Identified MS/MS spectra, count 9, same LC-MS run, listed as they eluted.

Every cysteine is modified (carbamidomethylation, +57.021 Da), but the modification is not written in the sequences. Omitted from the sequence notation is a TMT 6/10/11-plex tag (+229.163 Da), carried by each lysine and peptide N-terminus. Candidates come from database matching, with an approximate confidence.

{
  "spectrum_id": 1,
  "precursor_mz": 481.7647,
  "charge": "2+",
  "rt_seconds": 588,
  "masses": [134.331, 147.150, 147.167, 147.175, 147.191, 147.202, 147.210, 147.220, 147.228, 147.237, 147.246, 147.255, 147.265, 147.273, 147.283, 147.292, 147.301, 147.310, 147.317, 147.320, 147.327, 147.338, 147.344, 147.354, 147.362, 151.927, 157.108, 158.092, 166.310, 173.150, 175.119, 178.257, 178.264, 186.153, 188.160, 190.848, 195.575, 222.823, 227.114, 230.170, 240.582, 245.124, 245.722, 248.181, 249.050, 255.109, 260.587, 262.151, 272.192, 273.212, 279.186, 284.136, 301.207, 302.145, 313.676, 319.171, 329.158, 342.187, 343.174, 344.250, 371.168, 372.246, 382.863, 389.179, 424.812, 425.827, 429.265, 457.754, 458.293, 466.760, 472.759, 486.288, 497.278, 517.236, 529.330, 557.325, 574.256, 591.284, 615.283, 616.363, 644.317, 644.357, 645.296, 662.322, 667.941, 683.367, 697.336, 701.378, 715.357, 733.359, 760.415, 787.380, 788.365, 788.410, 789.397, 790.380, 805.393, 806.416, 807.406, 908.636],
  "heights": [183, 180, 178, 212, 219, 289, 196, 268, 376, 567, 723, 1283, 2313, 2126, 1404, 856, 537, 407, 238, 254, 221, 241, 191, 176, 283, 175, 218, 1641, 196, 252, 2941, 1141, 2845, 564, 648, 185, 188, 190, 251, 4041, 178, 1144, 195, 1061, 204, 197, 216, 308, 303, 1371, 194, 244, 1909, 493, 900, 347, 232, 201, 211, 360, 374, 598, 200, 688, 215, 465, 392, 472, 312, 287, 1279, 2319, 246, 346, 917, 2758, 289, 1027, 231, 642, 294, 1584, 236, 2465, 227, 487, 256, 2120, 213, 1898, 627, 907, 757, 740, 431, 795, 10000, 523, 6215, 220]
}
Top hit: AAGGASGSR
Match confidence: 99%
Molecular formula: C35[13C]4H68N13[15N]O14
Calculated mass: 961.5144 Da
Precursor mass error: +0.5 ppm
Intensity explained: 41%
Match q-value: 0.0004
Neutral mass: 961.515 Da
Peak identities: 157.108 -> y1-H2O, 158.092 -> y1-NH3, 175.119 -> y1, 230.170 -> intact tag, 245.124 -> y2-NH3, 262.151 -> y2, 273.212 -> a1, 301.207 -> b1, 302.145 -> y3-NH3, 319.171 -> y3, 344.250 -> a2, 372.246 -> b2, 389.179 -> y4-NH3, 429.265 -> b3, 458.293 -> a4, 472.759 -> parent-H2O++, 486.288 -> b4, 517.236 -> y6-NH3, 529.330 -> a5, 557.325 -> b5, 574.256 -> y7-NH3, 591.284 -> y7, 616.363 -> a6, 644.317 -> y8-H2O, 644.357 -> b6, 645.296 -> y8-NH3, 662.322 -> y8, 683.367 -> b7-H2O, 701.378 -> b7, 760.415 -> a8, 788.410 -> b8

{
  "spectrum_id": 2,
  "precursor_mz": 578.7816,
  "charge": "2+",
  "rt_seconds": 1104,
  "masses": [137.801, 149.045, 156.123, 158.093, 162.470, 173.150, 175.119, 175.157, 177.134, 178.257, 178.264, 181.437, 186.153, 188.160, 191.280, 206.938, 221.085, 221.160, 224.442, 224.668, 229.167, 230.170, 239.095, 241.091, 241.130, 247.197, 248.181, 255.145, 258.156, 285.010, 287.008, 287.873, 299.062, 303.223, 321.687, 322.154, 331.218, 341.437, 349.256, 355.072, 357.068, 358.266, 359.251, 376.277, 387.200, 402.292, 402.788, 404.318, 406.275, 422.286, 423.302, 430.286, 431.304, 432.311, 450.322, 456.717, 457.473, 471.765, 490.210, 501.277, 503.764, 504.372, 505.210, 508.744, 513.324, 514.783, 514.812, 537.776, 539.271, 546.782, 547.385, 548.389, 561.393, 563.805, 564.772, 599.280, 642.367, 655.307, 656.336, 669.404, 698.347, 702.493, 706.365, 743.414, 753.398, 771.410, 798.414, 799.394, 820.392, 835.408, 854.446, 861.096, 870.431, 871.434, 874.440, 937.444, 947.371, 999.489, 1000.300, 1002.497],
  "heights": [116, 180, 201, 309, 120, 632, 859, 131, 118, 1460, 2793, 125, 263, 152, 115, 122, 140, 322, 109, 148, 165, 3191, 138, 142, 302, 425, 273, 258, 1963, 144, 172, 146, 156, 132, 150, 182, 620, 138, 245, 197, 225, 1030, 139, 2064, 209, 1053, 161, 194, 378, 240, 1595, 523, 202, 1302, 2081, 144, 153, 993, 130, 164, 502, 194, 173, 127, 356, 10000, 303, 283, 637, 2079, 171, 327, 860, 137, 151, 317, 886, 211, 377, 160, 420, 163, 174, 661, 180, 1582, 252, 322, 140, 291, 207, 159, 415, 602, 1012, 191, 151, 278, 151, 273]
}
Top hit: TVM(ox)EEM(ox)R
Match confidence: 90%
Molecular formula: C43[13C]4H82N11[15N]O17S2
Calculated mass: 1155.5467 Da
Precursor mass error: +1.7 ppm
Intensity explained: 26%
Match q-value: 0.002
Neutral mass: 1155.549 Da
Peak identities: 158.093 -> y1-NH3, 175.119 -> y1, 230.170 -> intact tag, 258.156 -> y2-CH4SO, 303.223 -> a1, 322.154 -> y2, 331.218 -> b1, 387.200 -> y3-CH4SO, 402.292 -> a2, 430.286 -> b2, 513.324 -> b3-CH4SO, 546.782 -> parent-CH4SO++, 642.367 -> b4-CH4SO, 706.365 -> b4, 771.410 -> b5-CH4SO, 835.408 -> b5

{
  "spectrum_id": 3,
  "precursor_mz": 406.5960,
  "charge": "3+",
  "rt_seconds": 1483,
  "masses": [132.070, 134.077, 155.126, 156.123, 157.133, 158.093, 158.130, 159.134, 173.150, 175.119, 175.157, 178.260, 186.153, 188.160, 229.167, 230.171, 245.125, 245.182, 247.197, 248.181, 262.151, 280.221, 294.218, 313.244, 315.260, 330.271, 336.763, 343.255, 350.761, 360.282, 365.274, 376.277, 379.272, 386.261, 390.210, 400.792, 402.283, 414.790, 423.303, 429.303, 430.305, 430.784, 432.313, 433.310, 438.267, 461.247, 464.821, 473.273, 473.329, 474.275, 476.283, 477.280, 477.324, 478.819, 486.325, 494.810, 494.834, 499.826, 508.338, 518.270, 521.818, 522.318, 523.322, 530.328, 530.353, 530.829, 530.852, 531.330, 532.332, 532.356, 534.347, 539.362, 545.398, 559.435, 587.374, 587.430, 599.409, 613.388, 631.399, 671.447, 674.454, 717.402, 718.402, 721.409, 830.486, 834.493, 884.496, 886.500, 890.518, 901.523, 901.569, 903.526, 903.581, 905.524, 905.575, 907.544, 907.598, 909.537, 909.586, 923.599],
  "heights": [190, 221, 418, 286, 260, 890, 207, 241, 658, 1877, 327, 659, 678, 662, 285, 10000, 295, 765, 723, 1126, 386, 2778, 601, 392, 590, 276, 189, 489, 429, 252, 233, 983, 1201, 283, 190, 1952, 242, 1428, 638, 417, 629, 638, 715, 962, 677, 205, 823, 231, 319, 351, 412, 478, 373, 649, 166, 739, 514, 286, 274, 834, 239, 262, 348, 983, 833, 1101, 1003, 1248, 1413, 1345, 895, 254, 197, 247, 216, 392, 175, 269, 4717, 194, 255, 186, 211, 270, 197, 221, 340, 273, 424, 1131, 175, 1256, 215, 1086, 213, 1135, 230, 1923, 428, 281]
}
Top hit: LKGAQSR
Match confidence: 90%
Molecular formula: C47[13C]8H98N14[15N]2O14
Calculated mass: 1216.7658 Da
Precursor mass error: +0.3 ppm
Intensity explained: 28%
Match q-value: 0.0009
Neutral mass: 1216.766 Da
Peak identities: 158.093 -> y1-NH3, 175.119 -> y1, 230.171 -> intact tag, 245.125 -> y2-NH3, 262.151 -> y2, 315.260 -> a1, 343.255 -> b1, 350.761 -> b2++, 379.272 -> b3++, 390.210 -> y3, 414.790 -> b4++, 438.267 -> y6++, 461.247 -> y4, 478.819 -> b5++, 518.270 -> y5

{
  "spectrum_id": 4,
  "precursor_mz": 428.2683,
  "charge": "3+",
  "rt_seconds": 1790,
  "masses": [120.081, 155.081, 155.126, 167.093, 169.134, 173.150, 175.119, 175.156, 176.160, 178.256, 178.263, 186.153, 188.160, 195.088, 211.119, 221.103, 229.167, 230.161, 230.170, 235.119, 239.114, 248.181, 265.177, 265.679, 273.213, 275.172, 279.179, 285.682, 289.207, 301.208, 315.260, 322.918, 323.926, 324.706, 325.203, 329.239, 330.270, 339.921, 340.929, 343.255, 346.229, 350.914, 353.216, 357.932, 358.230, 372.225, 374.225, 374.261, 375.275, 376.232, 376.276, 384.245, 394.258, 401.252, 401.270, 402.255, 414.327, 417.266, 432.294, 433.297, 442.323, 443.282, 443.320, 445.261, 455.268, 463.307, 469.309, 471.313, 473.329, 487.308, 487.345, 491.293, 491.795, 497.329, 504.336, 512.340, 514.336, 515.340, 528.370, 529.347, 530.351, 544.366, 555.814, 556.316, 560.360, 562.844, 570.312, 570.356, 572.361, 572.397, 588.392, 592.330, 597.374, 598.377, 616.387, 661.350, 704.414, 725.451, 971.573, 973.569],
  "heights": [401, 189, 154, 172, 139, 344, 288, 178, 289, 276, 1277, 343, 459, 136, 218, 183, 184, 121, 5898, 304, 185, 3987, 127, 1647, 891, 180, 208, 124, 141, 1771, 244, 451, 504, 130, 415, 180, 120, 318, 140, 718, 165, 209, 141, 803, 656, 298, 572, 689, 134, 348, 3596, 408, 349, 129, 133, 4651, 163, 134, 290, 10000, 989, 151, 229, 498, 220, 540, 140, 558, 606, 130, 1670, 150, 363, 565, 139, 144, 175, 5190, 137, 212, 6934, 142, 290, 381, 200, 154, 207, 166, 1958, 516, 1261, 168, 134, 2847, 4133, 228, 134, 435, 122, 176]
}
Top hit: ATLTHPGK
Match confidence: 99%
Molecular formula: C52[13C]8H101N13[15N]2O15
Calculated mass: 1281.7811 Da
Precursor mass error: +1.6 ppm
Intensity explained: 67%
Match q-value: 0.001
Protein's organism: Cricetulus griseus
Neutral mass: 1281.783 Da
Peak identities: 155.081 -> int. PG, 211.119 -> int. TH-CO, 221.103 -> int. TH-H2O, 230.170 -> intact tag, 235.119 -> int. HP, 239.114 -> int. TH, 265.679 -> y3++, 273.213 -> a1, 301.208 -> b1, 374.261 -> a2, 376.276 -> y1, 384.245 -> b2-H2O, 402.255 -> b2, 433.297 -> y2, 445.261 -> b7-H2O++, 487.345 -> a3, 491.795 -> y7++, 497.329 -> b3-H2O, 512.340 -> y3-H2O, 515.340 -> b3, 530.351 -> y3, 588.392 -> a4, 598.377 -> b4-H2O, 616.387 -> b4

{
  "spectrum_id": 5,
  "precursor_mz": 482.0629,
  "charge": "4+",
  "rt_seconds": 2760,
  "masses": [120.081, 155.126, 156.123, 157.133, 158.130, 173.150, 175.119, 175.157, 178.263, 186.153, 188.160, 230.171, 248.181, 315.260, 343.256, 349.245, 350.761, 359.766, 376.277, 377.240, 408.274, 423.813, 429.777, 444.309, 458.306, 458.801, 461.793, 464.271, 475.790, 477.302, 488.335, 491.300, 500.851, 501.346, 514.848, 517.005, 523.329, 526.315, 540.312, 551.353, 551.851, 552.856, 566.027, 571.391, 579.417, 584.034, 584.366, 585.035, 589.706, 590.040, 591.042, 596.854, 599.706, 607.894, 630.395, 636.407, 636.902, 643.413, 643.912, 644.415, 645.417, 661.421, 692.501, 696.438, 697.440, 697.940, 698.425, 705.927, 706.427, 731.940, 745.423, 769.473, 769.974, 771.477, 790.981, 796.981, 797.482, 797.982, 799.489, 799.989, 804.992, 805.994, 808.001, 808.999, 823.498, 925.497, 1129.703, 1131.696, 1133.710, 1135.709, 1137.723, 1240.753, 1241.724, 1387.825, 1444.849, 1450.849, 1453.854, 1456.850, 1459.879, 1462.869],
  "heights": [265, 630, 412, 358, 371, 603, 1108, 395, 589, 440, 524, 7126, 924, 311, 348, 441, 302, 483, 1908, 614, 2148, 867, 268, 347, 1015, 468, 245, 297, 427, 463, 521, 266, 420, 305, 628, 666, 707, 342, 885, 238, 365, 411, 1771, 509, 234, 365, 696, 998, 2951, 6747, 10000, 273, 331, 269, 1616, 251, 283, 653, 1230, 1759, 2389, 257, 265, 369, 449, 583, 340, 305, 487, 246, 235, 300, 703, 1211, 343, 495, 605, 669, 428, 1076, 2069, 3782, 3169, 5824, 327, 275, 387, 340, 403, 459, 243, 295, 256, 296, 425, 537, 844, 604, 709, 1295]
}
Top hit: FSKEELKK
Match confidence: 90%
Molecular formula: C78[13C]16H157N15[15N]4O22
Calculated mass: 1924.2169 Da
Precursor mass error: +2.9 ppm
Intensity explained: 15%
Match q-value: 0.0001
Protein's organism: Cricetulus griseus
Neutral mass: 1924.222 Da
Peak identities: 120.081 -> imm F, 230.171 -> intact tag, 349.245 -> a1, 376.277 -> y1, 377.240 -> b1, 423.813 -> y3++, 464.271 -> b2, 475.790 -> b4++, 488.335 -> y4++, 517.005 -> y7+++, 540.312 -> b5++, 552.856 -> y5++, 596.854 -> b6++

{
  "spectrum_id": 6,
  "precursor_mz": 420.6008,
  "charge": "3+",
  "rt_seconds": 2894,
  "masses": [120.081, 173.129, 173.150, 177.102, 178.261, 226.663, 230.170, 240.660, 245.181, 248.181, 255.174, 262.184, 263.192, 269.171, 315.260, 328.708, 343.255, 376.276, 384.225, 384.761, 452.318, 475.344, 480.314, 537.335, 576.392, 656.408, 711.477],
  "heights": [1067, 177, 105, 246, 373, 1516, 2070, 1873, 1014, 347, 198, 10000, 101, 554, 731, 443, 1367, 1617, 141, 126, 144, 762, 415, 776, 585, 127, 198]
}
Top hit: IHGFTVK
Match confidence: 99%
Molecular formula: C54[13C]8H100N12[15N]2O13
Calculated mass: 1258.7803 Da
Precursor mass error: +0.2 ppm
Intensity explained: 45%
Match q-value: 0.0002
Neutral mass: 1258.781 Da
Peak identities: 120.081 -> imm F, 230.170 -> intact tag, 240.660 -> b2++, 269.171 -> b3++, 315.260 -> a1, 343.255 -> b1, 376.276 -> y1, 384.225 -> b5-H2O++, 452.318 -> a2, 475.344 -> y2, 480.314 -> b2, 537.335 -> b3, 576.392 -> y3

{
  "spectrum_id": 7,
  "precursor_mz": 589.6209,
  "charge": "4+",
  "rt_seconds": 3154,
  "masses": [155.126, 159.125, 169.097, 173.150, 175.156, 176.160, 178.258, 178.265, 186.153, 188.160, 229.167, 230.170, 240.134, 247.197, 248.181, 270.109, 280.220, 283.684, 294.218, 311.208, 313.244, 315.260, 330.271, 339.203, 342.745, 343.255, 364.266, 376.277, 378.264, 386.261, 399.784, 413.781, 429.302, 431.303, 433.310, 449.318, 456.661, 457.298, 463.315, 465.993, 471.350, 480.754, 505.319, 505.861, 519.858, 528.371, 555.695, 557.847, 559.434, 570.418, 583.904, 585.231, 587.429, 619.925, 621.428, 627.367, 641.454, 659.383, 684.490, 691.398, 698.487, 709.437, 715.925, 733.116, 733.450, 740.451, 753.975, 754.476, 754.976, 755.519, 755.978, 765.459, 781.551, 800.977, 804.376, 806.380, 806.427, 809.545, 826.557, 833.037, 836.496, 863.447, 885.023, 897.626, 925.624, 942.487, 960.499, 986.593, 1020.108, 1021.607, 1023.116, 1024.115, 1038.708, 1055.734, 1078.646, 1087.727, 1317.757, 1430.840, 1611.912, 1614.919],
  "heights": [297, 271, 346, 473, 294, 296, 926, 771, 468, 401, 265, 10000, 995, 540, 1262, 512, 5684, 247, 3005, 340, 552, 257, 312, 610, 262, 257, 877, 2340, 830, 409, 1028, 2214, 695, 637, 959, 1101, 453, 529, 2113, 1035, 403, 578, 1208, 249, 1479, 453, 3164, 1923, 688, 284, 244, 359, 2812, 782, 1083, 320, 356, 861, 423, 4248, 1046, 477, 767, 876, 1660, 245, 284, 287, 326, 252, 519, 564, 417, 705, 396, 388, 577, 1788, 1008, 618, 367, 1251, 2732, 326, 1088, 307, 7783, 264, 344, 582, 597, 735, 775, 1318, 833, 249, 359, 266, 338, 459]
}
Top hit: KPAAVLKPGDWEK
Match confidence: 99%
Molecular formula: C99[13C]16H187N21[15N]4O26
Calculated mass: 2354.4497 Da
Precursor mass error: +2.0 ppm
Intensity explained: 63%
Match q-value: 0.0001
Neutral mass: 2354.454 Da
Peak identities: 169.097 -> int. PA, 230.170 -> intact tag, 240.134 -> int. PAA, 270.109 -> int. PGD, 294.218 -> b1++, 339.203 -> int. PAAV, 342.745 -> b2++, 376.277 -> y1, 378.264 -> b3++, 413.781 -> b4++, 463.315 -> b5++, 465.993 -> b7+++, 471.350 -> int. LK, 480.754 -> y6++, 505.319 -> y2, 519.858 -> b6++, 555.695 -> b10+++, 559.434 -> a1, 570.418 -> int. VLK, 585.231 -> int. PGDWE, 587.429 -> b1, 627.367 -> int. KPGD, 641.454 -> int. AVLK, 659.383 -> y7++, 691.398 -> y3, 698.487 -> b7++, 715.925 -> y8++, 755.519 -> b3, 765.459 -> y9++, 800.977 -> y10++, 806.427 -> y4, 809.545 -> int. PAAVLK, 826.557 -> b4, 833.037 -> b10++, 836.496 -> y11++, 863.447 -> y5, 885.023 -> y12++, 897.626 -> a5, 925.624 -> b5, 942.487 -> y6-H2O, 960.499 -> y6, 1038.708 -> b6, 1317.757 -> y7, 1430.840 -> y8

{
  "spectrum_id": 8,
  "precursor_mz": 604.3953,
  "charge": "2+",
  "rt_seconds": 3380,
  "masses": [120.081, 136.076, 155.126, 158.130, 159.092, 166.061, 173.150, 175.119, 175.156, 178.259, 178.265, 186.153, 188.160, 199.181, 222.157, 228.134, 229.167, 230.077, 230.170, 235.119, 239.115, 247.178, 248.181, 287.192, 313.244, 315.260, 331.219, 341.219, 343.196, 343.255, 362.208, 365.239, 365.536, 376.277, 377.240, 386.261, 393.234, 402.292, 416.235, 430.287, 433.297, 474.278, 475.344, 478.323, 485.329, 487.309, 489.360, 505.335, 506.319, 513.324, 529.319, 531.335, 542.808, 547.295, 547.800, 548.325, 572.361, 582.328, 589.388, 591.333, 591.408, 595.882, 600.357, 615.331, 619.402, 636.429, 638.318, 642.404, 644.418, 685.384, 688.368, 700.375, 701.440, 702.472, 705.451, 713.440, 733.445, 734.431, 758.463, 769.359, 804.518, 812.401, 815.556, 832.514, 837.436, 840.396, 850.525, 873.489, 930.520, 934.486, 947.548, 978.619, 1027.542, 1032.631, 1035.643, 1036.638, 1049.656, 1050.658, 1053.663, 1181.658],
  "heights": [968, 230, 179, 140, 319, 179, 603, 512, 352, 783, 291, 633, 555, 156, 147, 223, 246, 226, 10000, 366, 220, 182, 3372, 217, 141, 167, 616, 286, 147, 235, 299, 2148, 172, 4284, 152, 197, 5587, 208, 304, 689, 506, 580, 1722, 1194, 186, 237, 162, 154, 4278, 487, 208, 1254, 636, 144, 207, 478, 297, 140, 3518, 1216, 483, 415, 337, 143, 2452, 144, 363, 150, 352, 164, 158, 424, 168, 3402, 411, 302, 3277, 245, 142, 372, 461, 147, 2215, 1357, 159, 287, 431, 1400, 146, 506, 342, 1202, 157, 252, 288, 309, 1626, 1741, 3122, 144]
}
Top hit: YIIGVGK
Match confidence: 90%
Molecular formula: C52[13C]8H100N10[15N]2O13
Calculated mass: 1206.7742 Da
Precursor mass error: +1.5 ppm
Intensity explained: 51%
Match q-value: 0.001
Neutral mass: 1206.776 Da
Peak identities: 136.076 -> imm Y, 230.170 -> intact tag, 365.239 -> a1, 376.277 -> y1, 393.234 -> b1, 433.297 -> y2, 478.323 -> a2, 506.319 -> b2, 572.361 -> y4-NH3, 589.388 -> y4, 591.408 -> a3, 595.882 -> parent-NH3++, 619.402 -> b3, 702.472 -> y5, 804.518 -> a6, 815.556 -> y6, 832.514 -> b6

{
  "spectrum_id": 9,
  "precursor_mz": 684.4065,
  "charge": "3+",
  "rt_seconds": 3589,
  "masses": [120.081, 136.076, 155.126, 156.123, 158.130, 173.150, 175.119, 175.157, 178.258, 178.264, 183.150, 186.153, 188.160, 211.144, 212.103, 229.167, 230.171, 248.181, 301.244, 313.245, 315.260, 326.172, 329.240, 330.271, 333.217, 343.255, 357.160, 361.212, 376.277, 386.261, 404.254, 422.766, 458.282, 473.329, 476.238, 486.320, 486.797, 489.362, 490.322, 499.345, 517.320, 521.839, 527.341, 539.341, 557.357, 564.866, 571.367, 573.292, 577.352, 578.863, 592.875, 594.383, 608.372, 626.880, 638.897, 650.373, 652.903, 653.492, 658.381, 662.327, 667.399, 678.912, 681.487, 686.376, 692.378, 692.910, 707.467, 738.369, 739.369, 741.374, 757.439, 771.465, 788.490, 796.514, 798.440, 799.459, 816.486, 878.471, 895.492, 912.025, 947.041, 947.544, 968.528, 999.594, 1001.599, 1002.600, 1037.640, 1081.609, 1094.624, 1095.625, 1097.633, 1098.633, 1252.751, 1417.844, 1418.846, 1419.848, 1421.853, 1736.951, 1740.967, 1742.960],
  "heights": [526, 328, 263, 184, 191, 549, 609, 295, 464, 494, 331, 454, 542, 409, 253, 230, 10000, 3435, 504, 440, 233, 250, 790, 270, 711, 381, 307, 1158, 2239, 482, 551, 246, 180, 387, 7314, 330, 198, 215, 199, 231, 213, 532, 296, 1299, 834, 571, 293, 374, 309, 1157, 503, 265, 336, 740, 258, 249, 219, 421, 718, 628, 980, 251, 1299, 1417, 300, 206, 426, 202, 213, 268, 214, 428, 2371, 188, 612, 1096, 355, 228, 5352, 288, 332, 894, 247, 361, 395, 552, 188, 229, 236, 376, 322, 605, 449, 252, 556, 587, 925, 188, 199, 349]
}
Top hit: MDPLIKPMQYK
Match confidence: 99%
Molecular formula: C86[13C]12H162N17[15N]3O22S2
Calculated mass: 2050.1928 Da
Precursor mass error: +2.4 ppm
Intensity explained: 57%
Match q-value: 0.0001
Protein's organism: Cricetulus griseus
Neutral mass: 2050.198 Da
Peak identities: 136.076 -> imm Y, 230.171 -> intact tag, 326.172 -> int. DPL, 333.217 -> a1, 357.160 -> int. PMQ, 361.212 -> b1, 376.277 -> y1, 476.238 -> b2, 539.341 -> y2, 573.292 -> b3, 578.863 -> b6++, 626.880 -> y6++, 650.373 -> y3-NH3, 658.381 -> a4, 667.399 -> y3, 681.487 -> int. PLIK, 686.376 -> b4, 692.910 -> b8++, 771.465 -> a5, 788.490 -> y9++, 798.440 -> y4, 799.459 -> b5, 878.471 -> y5-NH3, 895.492 -> y5, 1252.751 -> y6

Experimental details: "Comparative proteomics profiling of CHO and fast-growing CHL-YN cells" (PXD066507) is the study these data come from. Species sampled: Cricetulus griseus. Sample conditions: tmt channels: CHO-K1-IgG cells, CHL-YN-IgG cells, lung tissue (triplicates); fraction: 24. Protease used: trypsin. The measurements used Orbitrap Fusion Lumos as the mass spectrometer and HCD for fragmentation.